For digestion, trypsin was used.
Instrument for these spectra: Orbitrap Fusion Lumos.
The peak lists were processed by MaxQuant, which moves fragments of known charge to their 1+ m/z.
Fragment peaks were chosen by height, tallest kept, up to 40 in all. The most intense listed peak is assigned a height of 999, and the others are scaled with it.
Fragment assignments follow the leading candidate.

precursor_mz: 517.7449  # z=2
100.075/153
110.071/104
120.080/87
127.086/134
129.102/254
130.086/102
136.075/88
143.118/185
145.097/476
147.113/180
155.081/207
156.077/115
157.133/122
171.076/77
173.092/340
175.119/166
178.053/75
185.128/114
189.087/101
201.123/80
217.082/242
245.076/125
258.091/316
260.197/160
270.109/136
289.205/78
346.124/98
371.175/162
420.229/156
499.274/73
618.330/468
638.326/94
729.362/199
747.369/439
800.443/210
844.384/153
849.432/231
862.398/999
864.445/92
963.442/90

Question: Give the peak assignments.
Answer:
147.113 y1 +K
260.197 y2 +L
420.229 y3 +C[Carbamidomethyl]
618.330 y5 +TP
747.369 y6 +E
862.398 y7 +D
963.442 y8 +T
173.092 b2 +AT
129.102 y1-H2O
130.086 y1-NH3
729.362 y6-H2O
844.384 y7-H2O
155.081 b2-H2O
270.109 b3-H2O
145.097 a2
189.087 internal TD-CO
217.082 internal TD
245.076 internal DE
258.091 internal PC[Carbamidomethyl]
346.124 internal TDE
371.175 internal PC[Carbamidomethyl]L

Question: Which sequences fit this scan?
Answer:
#1 ATDETPC[Carbamidomethyl]LK (0.99)

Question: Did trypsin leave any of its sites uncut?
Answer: No missed cleavages.

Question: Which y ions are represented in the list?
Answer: y1, y2, y3, y5, y6, y7 and y8.

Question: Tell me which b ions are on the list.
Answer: b2.